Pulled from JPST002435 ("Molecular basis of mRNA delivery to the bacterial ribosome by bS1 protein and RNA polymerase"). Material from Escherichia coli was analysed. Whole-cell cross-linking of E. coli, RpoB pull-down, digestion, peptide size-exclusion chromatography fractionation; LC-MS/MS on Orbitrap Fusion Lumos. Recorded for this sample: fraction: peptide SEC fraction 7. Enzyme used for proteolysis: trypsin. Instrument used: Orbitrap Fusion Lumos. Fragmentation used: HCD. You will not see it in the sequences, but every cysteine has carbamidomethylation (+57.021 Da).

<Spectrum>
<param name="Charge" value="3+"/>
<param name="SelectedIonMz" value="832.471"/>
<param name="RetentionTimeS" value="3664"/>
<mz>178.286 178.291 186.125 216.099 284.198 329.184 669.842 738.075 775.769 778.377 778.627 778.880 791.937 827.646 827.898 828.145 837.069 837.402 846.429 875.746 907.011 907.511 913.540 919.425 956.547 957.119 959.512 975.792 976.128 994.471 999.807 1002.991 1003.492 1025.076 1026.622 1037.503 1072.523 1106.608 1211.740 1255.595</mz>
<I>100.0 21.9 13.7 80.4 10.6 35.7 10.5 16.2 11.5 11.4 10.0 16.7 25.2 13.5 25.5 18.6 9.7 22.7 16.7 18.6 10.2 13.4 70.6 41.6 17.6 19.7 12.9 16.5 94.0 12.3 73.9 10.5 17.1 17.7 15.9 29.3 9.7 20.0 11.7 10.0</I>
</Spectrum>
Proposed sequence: GIIYHVDATQSVGKLPIDLSQLK 0.90
Modifications: none
Matched intensity: 24%
Bonds covered: 8 of 22
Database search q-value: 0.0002
Source protein: Cysteine desulfurase IscS (iscS, P0A6B9)
Location: 174-196
Taxon: Escherichia coli
Measured neutral mass: 2494.391 Da
Fragment assignments: 913.540: y8 | 791.937: b15^2 | 1106.608: y20^2 | 1025.076: y19^2 | 956.547: y18^2 | 738.075: y20^3 | 1026.622: y9 | 907.511: y17^2 M+1 | 1211.740: y11 | 775.769: y21^3 | 284.198: b3 | 907.011: y17^2